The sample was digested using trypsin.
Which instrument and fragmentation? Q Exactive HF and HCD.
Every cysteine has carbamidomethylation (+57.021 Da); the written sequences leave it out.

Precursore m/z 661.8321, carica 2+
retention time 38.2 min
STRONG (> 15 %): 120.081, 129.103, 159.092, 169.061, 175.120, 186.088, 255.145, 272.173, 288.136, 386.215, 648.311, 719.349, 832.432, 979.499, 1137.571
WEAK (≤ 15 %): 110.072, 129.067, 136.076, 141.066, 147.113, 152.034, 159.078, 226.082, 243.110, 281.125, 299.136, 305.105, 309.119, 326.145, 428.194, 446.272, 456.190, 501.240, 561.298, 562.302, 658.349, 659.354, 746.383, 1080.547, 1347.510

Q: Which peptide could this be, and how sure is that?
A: GQGTFIAFDNPR - 0.99

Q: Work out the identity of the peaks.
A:
y1: 175.120
y2: 272.173
y3: 386.215
y4: 501.240
y5: 648.311
y6: 719.349
y7: 832.432
y8: 979.499
y9: 1080.547
y10: 1137.571
b2: 186.088
b3: 243.110
y2-NH3: 255.145
b2-NH3: 169.061
b3-NH3: 226.082
b4-H2O: 326.145
int GT-H2O: 141.066
int GT: 159.078
F immonium: 120.081

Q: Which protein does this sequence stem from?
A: 4-aminobutyrate aminotransferase (SMACR_01953, A0A8S8ZN27), residues 454 to 465.